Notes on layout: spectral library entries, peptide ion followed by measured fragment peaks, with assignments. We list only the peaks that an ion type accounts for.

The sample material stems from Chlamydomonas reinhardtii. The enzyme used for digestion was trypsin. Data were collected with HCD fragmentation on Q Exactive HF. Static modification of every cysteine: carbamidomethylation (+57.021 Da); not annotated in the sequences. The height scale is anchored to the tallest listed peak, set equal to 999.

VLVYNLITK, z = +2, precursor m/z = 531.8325
129.102 99 y1-H2O
130.087 49 y1-NH3
136.076 106 imm. Y
147.113 101 y1
185.165 999 a2
197.128 17 int IT-H2O
200.139 42 int NL-CO
213.160 559 b2
215.138 25 int IT
228.134 61 int NL
230.149 31 y2-H2O
235.144 64 int VY-CO
248.160 143 y2
263.138 54 int VY
278.113 160 int YN
312.226 29 b3
341.217 48 int NLI
361.245 101 y3
377.182 247 int VYN
391.197 180 int YNL
474.328 35 y4
490.267 166 int LVYN
504.281 36 int YNLI
588.373 93 y5
751.435 257 y6
850.502 241 y7
963.588 50 y8
Probability: 99%